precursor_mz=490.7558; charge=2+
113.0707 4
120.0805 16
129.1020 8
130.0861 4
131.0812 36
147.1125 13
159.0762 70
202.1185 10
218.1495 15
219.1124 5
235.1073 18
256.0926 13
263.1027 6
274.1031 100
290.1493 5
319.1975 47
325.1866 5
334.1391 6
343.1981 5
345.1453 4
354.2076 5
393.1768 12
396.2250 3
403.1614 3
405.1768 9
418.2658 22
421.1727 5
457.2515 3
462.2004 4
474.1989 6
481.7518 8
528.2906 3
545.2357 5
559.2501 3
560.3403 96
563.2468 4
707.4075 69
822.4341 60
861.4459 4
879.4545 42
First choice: TGDFAAVTAK
ID confidence: secure, 99%
Alternatives: -
Chemical formula: C43H69N11O15
Monoisotopic mass: 979.4975 Da
Precursor mass error: -0.4 ppm
Explained intensity: 95%
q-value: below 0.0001
Order not shown by the fragments: none
Identified fragments:
* 147.1125 = y1
* 218.1495 = y2
* 319.1975 = y3
* 418.2658 = y4
* 560.3403 = y6
* 707.4075 = y7
* 354.2076 = y7(2+)
* 822.4341 = y8
* 879.4545 = y9
* 159.0762 = b2
* 274.1031 = b3
* 421.1727 = b4
* 563.2468 = b6
* 129.1020 = y1-H2O
* 130.0861 = y1-NH3
* 861.4459 = y9-H2O
* 256.0926 = b3-H2O
* 403.1614 = b4-H2O
* 474.1989 = b5-H2O
* 545.2357 = b6-H2O
* 131.0812 = a2
* 393.1768 = a4
* 481.7518 = parent-H2O(2+)
* 219.1124 = int. FA
* 235.1073 = int. DF-CO
* 263.1027 = int. DF
* 290.1493 = int. FAA
* 334.1391 = int. DFA
* 343.1981 = int. AAVT
* 405.1768 = int. DFAA
* 120.0805 = imm F

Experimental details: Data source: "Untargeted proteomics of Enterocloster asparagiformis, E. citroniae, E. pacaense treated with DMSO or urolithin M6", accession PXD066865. Protein digestion was performed with trypsin. Instrument: Orbitrap Fusion.